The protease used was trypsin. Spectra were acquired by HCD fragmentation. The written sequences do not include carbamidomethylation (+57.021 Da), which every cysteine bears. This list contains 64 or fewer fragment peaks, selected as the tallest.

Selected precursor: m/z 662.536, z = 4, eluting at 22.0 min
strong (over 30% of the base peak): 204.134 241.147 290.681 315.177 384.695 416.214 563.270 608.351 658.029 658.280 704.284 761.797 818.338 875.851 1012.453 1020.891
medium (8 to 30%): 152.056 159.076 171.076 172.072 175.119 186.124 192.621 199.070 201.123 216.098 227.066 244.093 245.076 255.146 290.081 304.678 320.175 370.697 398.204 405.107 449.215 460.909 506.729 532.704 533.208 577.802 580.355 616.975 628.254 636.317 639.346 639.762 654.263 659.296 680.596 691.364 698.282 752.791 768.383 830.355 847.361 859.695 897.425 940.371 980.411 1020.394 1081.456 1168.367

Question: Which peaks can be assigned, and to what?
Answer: 204.134 = y2 +GK | 416.214 = y4 +PD | 847.361 = y8 | 639.762 = y11^2+ +CRD | 704.284 = y12^2+ +E | 761.797 = y13^2+ +D | 818.338 = y14^2+ +I | 875.851 = y15^2+ +D | 940.371 = y16^2+ +E | 1020.394 = y17^2+ +C | 680.596 = y17^3+ | 830.355 = y21^3+ | 159.076 = b2 +AS | 315.177 = b3 +R | 255.146 = b5^2+ +PP | 608.351 = b6 +V | 304.678 = b6^2+ | 768.383 = b7 +C | 384.695 = b7^2+ | 897.425 = b8 +E | 449.215 = b8^2+ | 1012.453 = b9 +D | 506.729 = b9^2+ | 563.270 = b10^2+ +I | 186.124 = y2-18 | 398.204 = y4-18 | 752.791 = y13-18^2+ | 580.355 = a6 | 658.029 = parent-18^4+ | 658.280 = parent-17^4+ | 227.066 = internal ED-18 | 245.076 = internal ED | 290.081 = internal CE | 405.107 = internal CED | 698.282 = internal PPVCED | 1020.891 = y17^2+ isotope

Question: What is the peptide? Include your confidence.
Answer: {"ASRPPVCEDIDECRDPSSCPDGK": "99%"}

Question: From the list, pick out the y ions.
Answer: y2, y4, y8, y11, y12, y13, y14, y15, y16, y17 and y21.

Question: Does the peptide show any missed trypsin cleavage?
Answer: 1: after R14.

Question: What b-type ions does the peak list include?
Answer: b2, b3, b5, b6, b7, b8, b9 and b10.

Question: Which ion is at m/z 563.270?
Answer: m/z 563.270 is assigned as b10^2+, that is, the first 10 residues (ASRPPVCEDI), charge 2+.